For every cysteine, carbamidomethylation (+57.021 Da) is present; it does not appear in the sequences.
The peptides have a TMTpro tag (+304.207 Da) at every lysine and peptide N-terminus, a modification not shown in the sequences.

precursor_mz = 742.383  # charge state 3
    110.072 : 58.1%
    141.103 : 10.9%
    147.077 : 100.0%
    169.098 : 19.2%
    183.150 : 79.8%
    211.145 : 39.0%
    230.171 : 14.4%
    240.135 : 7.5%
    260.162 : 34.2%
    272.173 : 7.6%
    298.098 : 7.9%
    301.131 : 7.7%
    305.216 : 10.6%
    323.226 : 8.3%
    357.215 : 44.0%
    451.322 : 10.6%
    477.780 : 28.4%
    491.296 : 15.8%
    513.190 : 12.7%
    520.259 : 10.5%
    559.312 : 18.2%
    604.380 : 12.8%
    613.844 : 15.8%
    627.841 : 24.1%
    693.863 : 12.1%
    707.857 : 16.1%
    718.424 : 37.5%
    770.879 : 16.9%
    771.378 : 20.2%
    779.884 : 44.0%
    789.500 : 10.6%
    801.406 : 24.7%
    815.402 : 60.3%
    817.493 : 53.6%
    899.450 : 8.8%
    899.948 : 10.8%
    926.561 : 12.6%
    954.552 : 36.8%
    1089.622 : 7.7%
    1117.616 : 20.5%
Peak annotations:
147.077 y1 +Q
260.162 y2 +L
357.215 y3 +P
491.296 b1 +W
604.380 b2 +L
718.424 b3 +N
817.493 b4 +V
954.552 b5 +H
477.780 b5^2
1117.616 b6 +Y
559.312 b6^2
627.841 b7^2 +H
707.857 b8^2 +C
779.884 b10^2 +SG
815.402 b11^2 +A
899.450 b13^2 +PA
770.879 b10-H2O^2
771.378 b10-NH3^2
789.500 a4
926.561 a5
1089.622 a6
141.103 int. AP-CO
169.098 int. AP
183.150 int. PL-CO
211.145 int. PL
240.135 int. APA
298.098 int. HC
301.131 int. HY
110.072 H immonium
305.216 cleaved tag
899.948 b13^2+i
Ranking:
#1 WLNVHYHCSGAPAAPLQ, 99%
PTMs: only the fixed ones
Elemental formula: C95[13C]7H150N26[15N]2O26S
Calculated monoisotopic mass: 2224.1172 Da
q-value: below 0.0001
Protein's organism: Mus musculus

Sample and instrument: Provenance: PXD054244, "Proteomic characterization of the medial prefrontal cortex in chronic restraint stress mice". organism=Mus musculus. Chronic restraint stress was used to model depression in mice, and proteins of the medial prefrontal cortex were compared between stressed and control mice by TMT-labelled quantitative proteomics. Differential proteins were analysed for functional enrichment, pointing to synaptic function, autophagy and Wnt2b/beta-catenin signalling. The protease here was trypsin. Acquired on Orbitrap Fusion Lumos.